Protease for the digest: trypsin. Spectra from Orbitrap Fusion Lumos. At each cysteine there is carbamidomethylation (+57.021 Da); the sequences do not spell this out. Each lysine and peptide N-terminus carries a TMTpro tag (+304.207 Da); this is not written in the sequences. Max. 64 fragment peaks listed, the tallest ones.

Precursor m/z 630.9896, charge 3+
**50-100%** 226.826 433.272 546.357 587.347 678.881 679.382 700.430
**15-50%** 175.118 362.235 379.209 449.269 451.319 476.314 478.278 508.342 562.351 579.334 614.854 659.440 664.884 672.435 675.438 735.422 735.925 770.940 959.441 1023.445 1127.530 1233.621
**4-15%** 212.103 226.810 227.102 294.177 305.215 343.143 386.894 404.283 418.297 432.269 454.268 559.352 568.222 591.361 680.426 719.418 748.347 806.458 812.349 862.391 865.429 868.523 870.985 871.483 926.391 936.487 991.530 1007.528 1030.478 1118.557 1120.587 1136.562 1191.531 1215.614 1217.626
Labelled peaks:
mz,ion
175.12,y1
568.22,y4
812.35,y6
926.39,y7
1023.45,y8
1191.53,y10
362.24,b1
587.35,b3
700.43,b4
868.52,b6
748.35,y6-CH4SO
862.39,y7-CH4SO
959.44,y8-CH4SO
1030.48,y9-CH4SO
1127.53,y10-CH4SO
559.35,a3
672.44,a4
343.14,internal PNM
305.22,tag ion
Candidates:
1. GPQLPAPNMLM[+15.9949]MDR | 55%
2. GPQLPAPNMLMM[+15.9949]DR | 40%
Localization is not certain.